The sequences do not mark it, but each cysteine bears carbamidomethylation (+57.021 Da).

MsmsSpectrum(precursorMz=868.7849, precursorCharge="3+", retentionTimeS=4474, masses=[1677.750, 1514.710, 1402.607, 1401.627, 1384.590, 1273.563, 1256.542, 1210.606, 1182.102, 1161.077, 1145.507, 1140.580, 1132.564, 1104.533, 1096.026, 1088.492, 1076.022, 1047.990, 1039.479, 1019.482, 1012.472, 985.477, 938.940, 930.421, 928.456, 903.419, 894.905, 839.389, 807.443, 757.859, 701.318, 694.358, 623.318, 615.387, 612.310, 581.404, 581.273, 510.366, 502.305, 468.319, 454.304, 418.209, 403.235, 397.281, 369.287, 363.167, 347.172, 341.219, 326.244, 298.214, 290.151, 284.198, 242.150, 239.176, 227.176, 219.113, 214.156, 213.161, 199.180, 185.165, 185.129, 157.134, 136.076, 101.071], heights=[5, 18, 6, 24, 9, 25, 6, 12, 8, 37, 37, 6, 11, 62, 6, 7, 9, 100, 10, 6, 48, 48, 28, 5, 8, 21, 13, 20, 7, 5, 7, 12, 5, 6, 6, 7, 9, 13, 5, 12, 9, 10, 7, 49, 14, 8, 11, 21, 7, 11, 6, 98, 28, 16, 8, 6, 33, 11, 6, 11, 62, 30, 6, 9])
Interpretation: ALVLIAFAQYLQQ[+0.9840]CPFEDHVKL [0.85]; else something else [0.15]
Formula: C122H186N28O33S; Precursor mass error: -5.0 ppm; Intensity explained: 64%; Backbone bonds with an ion: 11 of 21; Protein match: Albumin (ALB, P02768); Organism: Homo sapiens; Precursor neutral mass: 2603.333 Da
Fragment annotation: immonium Q (101.07) | immonium Y (136.08) | a2 (157.13) | b2 (185.13) | internal AF (219.11) | b3 (284.20) | b4 (397.28) | b5 (510.37) | b6 (581.40) | y11++ (701.32) | y12++ (757.86) | y13++ (839.39) | y14-NH3++ (894.91) | y14++ (903.42) | y15-NH3++ (930.42) | y15++ (938.94) | y16++ (1012.47) | y17-NH3++ (1039.48) | y17++ (1047.99) | y18-NH3++ (1096.03) | y18++ (1104.53) | y19++ (1161.08) | y20++ (1210.61) | y10-NH3 (1256.54) | y10 (1273.56) | y11-NH3 (1384.59) | y11 (1401.63) | y12 (1514.71) | y13 (1677.75)

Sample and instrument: Derived from Homo sapiens. Experimental condition: clinical group: histologically normal; time: adult; material: heart; extract: SDS-PAGE gel protein fractionation; method: gel fractionation, LTQ Orbitrap Velos; fraction: 07. Fragmentation was carried out by HCD.